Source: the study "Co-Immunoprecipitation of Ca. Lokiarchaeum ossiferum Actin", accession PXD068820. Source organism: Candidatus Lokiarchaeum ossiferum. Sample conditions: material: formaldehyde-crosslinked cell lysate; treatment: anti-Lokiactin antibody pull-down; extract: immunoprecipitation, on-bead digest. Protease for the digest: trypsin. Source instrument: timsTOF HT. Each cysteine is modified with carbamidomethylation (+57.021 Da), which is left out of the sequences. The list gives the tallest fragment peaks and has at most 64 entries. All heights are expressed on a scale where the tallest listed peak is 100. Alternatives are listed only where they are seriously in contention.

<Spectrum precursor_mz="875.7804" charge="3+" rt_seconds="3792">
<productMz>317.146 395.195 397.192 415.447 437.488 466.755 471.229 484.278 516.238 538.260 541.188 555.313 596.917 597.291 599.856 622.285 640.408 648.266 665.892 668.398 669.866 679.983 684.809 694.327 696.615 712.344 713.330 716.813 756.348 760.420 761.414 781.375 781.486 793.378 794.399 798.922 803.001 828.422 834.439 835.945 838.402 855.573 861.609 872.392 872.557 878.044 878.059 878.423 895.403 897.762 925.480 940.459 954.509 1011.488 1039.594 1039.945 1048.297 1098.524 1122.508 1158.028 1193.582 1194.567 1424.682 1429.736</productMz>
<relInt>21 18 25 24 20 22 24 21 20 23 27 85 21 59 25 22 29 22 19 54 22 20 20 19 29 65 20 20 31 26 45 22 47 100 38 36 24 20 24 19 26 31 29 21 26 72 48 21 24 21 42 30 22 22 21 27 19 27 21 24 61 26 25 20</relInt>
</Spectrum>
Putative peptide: ILADAAILSGNYPEVSAFPSFGTER
How sure: 0.90
PTMs: none
Theoretical neutral mass: 2624.3122 Da
Error: +2.7 ppm
Matched intensity: 26%
Protein: pyruvate synthase (NEF87_002291, A0ABY6HTW7)
Location: 20-44
Species: Candidatus Lokiarchaeum
Order taken from the database: I1-A5, S9-N11, P13-V15, P19-R25
Labelled peaks: y7^2 at 397.192, b5 at 484.278, b6 at 555.313, b7 at 668.398, y13^2 at 712.344, b8 at 781.486, y7 at 793.378, y8 at 940.459, y9 at 1011.488, b11 at 1039.594, y10 at 1098.524